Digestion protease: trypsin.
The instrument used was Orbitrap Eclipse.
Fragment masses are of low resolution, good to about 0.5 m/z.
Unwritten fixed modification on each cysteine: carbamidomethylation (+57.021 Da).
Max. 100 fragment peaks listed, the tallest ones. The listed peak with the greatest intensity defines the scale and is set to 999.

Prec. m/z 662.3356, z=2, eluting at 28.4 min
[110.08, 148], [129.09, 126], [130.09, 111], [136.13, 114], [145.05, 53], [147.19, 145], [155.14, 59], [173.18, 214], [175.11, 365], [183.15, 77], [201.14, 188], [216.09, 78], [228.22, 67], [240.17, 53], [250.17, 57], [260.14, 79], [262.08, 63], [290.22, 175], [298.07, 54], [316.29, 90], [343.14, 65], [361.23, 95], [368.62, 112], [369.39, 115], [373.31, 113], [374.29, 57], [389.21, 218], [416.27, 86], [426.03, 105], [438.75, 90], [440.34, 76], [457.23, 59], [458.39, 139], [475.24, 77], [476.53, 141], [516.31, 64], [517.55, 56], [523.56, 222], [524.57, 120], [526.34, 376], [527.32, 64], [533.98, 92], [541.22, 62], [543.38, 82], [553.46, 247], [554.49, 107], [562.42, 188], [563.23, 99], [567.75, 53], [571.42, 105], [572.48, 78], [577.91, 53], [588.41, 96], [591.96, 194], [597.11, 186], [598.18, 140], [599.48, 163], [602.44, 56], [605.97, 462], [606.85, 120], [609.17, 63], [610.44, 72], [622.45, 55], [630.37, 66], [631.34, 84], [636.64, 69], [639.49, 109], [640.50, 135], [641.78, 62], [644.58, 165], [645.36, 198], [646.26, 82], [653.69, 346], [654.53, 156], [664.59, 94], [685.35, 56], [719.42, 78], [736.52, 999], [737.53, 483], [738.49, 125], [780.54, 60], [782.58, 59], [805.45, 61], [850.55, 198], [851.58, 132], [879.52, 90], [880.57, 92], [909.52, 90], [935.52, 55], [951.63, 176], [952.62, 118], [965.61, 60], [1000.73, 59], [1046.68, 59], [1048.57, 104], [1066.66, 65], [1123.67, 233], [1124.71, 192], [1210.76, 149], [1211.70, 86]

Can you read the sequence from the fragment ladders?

From precursor m/z 662.3356 and charge 2+, the neutral mass comes to 1322.657 Da.

The y ions, taken from the C-terminus, build up from water plus a proton (19.018):
y1 175.11: +156.09 = R
y2 290.22: +115.11 = D
y3 389.21: +98.99 = V
y4 526.34: +137.13 = H
y5 639.49: +113.15 = L/I
y6 736.52: +97.03 = P
y7 850.55: +114.03 = N
y8 951.63: +101.08 = T
y9 1066.66: +115.03 = D
y10 1123.67: +57.01 = G
y11 1210.76: +87.09 = S
From the final y ion to the full peptide (MH+): 112.90 = L/I

Take a proton (1.007) as the start and read the b series from the N-terminus:
b2 201.14: +200.13 = perhaps A + E, or L/I + S, or T + V (order unknown)
b4 373.31: +172.17 = perhaps A + T, or D + G (order unknown)
b6 588.41: +215.10 = perhaps K/Q + S, or N + T (order unknown)
b7 685.35: +96.94 = P
b9 935.52: +250.17 = perhaps H + L/I, or S + Y (order unknown)
Between the last b ion and the whole peptide (MH+ - H2O): 370.13 = a stretch of undetermined residues

Match = LSGDTNPLHVDR, mass (calc.) = 1322.658 Da. Note that the steps do not separate L from I.

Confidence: 99%
Identified fragments: 110.08 -> immonium H, 173.18 -> a2, 175.11 -> y1, 183.15 -> b2-H2O, 201.14 -> b2, 240.17 -> b3-H2O, 290.22 -> y2, 373.31 -> b4, 389.21 -> y3, 426.03 -> y7^2, 476.53 -> y8^2, 526.34 -> y4, 527.32 -> y4+i, 533.98 -> y9^2, 562.42 -> y10^2, 588.41 -> b6, 605.97 -> y11^2, 622.45 -> y5-NH3, 639.49 -> y5, 653.69 -> precursor-H2O^2, 685.35 -> b7, 719.42 -> y6-NH3, 736.52 -> y6, 737.53 -> y6+i, 780.54 -> b8-H2O, 850.55 -> y7, 851.58 -> y7+i, 935.52 -> b9, 951.63 -> y8, 952.62 -> y8+i, 1048.57 -> y9-H2O, 1066.66 -> y9, 1123.67 -> y10, 1124.71 -> y10+i, 1210.76 -> y11, 1211.70 -> y11+i